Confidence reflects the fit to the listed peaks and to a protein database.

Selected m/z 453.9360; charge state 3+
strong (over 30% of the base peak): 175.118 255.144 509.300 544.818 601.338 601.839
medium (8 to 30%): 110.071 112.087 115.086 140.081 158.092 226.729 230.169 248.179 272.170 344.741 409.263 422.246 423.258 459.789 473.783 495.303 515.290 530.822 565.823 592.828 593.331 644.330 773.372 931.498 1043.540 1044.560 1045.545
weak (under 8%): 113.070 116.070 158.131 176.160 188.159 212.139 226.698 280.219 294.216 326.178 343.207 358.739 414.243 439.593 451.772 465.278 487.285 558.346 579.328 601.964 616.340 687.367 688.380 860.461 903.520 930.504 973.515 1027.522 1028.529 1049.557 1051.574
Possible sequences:
#1 (tmt)-K(tmt)EETAAPR 0.99
Chemical formula: C53[13C]8H104N14[15N]2O18 | Mass error: -4.5 ppm | Matched intensity: 38% | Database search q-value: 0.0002 | Residues whose order the peaks leave open: none
Peak annotations: [(509.300, "b5++"), (255.144, "y2-NH3"), (175.118, "y1"), (544.818, "b6++"), (473.783, "b4++"), (230.169, "tag ion"), (423.258, "b3++"), (515.290, "y5"), (773.372, "y7"), (272.170, "y2"), (158.092, "y1-NH3"), (112.087, "imm R-NH3"), (644.330, "y6"), (414.243, "y4"), (358.739, "b2++"), (326.178, "y3-NH3"), (343.207, "y3"), (294.216, "b1++")]

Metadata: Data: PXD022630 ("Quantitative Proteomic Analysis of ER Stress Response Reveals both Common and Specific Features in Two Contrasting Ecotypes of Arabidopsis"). Species sampled: Arabidopsis thaliana. Conditions of this sample: material: whole seedlings. The proteins underwent trypsin digestion. Precursors were fragmented using HCD; instrument: Q Exactive.